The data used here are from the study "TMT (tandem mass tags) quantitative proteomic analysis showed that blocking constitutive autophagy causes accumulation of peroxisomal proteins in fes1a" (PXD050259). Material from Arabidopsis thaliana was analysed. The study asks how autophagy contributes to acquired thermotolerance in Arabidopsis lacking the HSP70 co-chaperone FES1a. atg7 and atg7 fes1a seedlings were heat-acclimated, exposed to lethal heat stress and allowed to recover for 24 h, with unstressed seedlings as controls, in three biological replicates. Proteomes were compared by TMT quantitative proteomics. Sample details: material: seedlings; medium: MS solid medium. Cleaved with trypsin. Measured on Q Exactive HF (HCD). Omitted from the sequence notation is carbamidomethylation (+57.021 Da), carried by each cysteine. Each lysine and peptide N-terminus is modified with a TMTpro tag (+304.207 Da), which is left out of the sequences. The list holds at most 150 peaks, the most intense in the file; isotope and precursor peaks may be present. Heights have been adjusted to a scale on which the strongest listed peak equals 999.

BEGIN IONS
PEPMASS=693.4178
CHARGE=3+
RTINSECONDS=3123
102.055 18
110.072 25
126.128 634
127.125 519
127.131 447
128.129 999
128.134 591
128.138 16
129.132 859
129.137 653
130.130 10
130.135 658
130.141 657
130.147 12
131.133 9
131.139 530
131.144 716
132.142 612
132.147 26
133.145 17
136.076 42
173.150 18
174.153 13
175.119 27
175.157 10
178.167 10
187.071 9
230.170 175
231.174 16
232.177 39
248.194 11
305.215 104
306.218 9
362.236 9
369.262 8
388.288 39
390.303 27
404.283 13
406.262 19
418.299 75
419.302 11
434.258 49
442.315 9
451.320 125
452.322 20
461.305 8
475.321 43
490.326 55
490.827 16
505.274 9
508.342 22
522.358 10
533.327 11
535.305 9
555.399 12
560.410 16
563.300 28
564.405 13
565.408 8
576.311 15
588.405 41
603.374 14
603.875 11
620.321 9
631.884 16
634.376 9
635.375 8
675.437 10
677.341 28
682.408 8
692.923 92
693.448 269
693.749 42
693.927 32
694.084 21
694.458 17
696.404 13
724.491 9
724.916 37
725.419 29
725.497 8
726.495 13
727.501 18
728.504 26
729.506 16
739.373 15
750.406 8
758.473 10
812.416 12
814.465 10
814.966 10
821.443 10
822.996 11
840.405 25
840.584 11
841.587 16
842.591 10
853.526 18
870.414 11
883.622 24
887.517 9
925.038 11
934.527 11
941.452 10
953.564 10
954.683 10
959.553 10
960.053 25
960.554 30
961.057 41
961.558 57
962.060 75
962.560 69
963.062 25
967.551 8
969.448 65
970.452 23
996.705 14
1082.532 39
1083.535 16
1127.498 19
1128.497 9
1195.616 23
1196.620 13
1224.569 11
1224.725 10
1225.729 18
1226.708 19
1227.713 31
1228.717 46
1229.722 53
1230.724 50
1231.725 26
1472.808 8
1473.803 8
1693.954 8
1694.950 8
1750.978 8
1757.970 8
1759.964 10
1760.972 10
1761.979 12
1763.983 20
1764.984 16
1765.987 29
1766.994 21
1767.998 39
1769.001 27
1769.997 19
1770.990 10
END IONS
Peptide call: EEGGYEIIKK
How sure: 0.99
Alternatives: none
Modified residues: only the fixed ones
Chemical formula: C76[13C]21H159N15[15N]6O27
Mass error: +3.6 ppm
Share of listed intensity explained: 77%
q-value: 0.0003
Measured neutral mass: 2077.232 Da
Order not shown by the fragments: none
Ions assigned: 102.055: E immonium; 126.128: reporter ion; 127.125: reporter ion; 127.131: reporter ion; 128.129: reporter ion; 128.134: reporter ion; 128.138: reporter ion; 129.132: reporter ion; 129.137: reporter ion; 130.130: reporter ion; 130.135: reporter ion; 130.141: reporter ion; 130.147: reporter ion; 131.133: reporter ion; 131.139: reporter ion; 131.144: reporter ion; 132.142: reporter ion; 132.147: reporter ion; 133.145: reporter ion; 136.076: Y immonium; 305.215: intact tag; 306.218: intact tag M+1; 406.262: a1; 434.258: b1; 442.315: y2²⁺; 451.320: y1; 452.322: y1 M+1; 535.305: a2; 555.399: y4²⁺; 563.300: b2; 620.321: b3; 677.341: b4; 758.473: y8²⁺; 812.416: a5; 814.465: b9²⁺; 814.966: b9²⁺ M+1; 822.996: y9²⁺; 840.405: b5; 883.622: y2; 941.452: a6; 969.448: b6; 970.452: b6 M+1; 996.705: y3; 1082.532: b7; 1083.535: b7 M+1; 1195.616: b8; 1196.620: b8 M+1